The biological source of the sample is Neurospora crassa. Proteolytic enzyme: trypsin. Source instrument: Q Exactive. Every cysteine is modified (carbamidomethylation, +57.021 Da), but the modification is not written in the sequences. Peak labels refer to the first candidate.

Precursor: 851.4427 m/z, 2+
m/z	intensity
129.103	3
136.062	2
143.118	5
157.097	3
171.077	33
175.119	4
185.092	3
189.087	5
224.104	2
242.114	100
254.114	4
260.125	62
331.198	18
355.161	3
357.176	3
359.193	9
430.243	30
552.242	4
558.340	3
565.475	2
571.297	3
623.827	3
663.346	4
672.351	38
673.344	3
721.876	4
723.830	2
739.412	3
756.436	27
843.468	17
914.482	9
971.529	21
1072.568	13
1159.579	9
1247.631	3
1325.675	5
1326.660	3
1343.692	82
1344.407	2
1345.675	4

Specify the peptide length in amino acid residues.
18 residues long.

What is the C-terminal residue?
Arginine, R.

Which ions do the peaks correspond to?
175.119 y1+ +R, 430.243 y4+ +PSA, 558.340 y5+ +K, 756.436 y7+ +PT, 843.468 y8+ +S, 971.529 y10+ +GA, 1072.568 y11+ +T, 623.827 y13++ +SS, 1343.692 y14+ +P, 672.351 y14++, 189.087 b2+ +TS, 260.125 b3+ +A, 359.193 b4+ +V, 739.412 y7-NH3+, 571.297 y12-H2O++, 1325.675 y14-H2O+, 1326.660 y14-NH3+, 663.346 y14-H2O++, 171.077 b2-H2O+, 242.114 b3-H2O+, 331.198 a4+, 157.097 int(PS-CO), 185.092 int(PS), 357.176 int(ASPT)

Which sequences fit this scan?
TSAVPSSTGASPTKPSAR 0.99